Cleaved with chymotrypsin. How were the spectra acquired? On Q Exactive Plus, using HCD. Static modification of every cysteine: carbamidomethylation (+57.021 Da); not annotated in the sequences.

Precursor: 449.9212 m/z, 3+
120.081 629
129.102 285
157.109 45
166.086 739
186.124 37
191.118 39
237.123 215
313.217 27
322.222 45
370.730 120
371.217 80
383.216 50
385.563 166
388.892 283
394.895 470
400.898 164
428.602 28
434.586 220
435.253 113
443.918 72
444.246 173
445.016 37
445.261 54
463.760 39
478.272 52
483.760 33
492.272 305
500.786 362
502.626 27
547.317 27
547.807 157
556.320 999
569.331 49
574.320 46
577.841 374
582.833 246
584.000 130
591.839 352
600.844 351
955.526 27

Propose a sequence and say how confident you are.
RKIARDEGGKAF, confident, 99%

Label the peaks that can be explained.
120.08 [immonium F]; 166.09 [y1+]; 186.12 [GK internal]; 237.12 [y2+]; 313.22 [b5++]; 370.73 [b6++]; 435.25 [b7++]; 443.92 [prec-H2O+++]; 444.25 [prec-NH3+++]; 463.76 [b8++]; 483.76 [b9-NH3++]; 492.27 [b9++]; 547.32 [b10-H2O++]; 547.81 [b10-NH3++]; 556.32 [b10++]; 582.83 [b11-H2O++]; 591.84 [b11++]

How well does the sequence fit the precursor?
The error is -0.1 ppm relative to the theoretical m/z of 449.9212.

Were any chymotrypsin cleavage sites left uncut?
It has none.

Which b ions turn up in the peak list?
b5, b6, b7, b8, b9, b10 and b11.